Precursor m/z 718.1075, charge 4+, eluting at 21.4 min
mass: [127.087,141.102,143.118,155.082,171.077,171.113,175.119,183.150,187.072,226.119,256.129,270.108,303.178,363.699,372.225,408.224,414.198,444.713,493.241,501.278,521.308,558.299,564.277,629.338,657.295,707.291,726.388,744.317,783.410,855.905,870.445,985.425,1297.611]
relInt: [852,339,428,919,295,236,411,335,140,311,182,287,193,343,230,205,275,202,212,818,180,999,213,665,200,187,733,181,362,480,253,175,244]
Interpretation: GLTGPIGPP[Oxidation]GPAGAP[Oxidation]GDKGESGPSGPAGPTGAR (0.30)
Observed mass: 2868.401 Da
Annotated peaks:
y1: 175.119
y3: 303.178
y5: 501.278
y6: 558.299
y7: 629.338
y8: 726.388
y8++: 363.699
y9: 783.410
y10: 870.445
y15: 1297.611
y19++: 855.905
b2: 171.113
b5-H2O: 408.224
b6-H2O: 521.308
a2: 143.118
internal-GP-CO: 127.087
internal-GP: 155.082
internal-P[Oxidation]G: 171.077
internal-GE: 187.072
internal-GPA: 226.119
internal-TGP: 256.129
internal-P[Oxidation]GDK: 414.198
internal-PP[Oxidation]GPAG: 493.241

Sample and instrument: Species sampled: Homo sapiens. Human Achilles (energy storing) and anterior tibialis (positional) tendons from middle-aged and old donors were compared. Interfascicular matrix and fascicle regions were laser-captured separately for proteomics to test whether Achilles IFM is specialised and changes with ageing. The sample: material: Achilles tendon; extract: fascicle (laser capture). Digestion was done with trypsin. The data come from Q Exactive.